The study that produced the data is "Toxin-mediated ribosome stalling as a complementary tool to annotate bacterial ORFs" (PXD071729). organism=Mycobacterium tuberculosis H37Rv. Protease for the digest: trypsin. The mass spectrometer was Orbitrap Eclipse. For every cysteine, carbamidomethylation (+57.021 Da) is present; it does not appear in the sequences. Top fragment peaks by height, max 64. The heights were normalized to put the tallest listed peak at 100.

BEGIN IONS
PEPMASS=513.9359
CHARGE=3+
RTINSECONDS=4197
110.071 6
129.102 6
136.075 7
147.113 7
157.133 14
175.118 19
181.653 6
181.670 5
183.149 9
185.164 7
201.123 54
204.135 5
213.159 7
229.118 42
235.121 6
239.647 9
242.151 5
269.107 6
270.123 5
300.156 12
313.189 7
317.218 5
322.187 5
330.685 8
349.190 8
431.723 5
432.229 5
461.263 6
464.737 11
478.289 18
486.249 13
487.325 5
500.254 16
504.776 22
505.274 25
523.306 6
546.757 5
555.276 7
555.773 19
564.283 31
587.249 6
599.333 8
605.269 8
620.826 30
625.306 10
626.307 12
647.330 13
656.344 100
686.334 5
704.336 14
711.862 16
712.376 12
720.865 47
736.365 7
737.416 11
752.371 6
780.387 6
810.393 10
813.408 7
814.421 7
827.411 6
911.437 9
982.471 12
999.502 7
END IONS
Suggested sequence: VEALQATYADFRR [near certain]
Mods: none | Theoretical neutral mass: 1538.7841 Da | Mass error: +1.1 ppm | Backbone bonds with an ion: 9 of 12 | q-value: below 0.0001 | Protein's organism: Mycobacterium tuberculosis | Neutral mass: 1538.786 Da
Matched peaks:
ion	m/z
y1 +R	175.12
y3 +FR	478.29
y3^2+	239.65
y6 +YAD	827.41
y7^2+ +T	464.74
y8 +A	999.50
y8^2+	500.25
y9^2+ +Q	564.28
y10^2+ +L	620.83
y11^2+ +A	656.34
y12^2+ +E	720.87
b2 +VE	229.12
b3 +A	300.16
y3-NH3	461.26
y5-NH3	647.33
y6-NH3	810.39
y7-NH3	911.44
y8-NH3	982.47
y9-H2O^2+	555.28
y9-NH3^2+	555.77
y12-H2O^2+	711.86
a2	201.12
int. LQ	242.15
int. ALQ	313.19
Imm-Y	136.08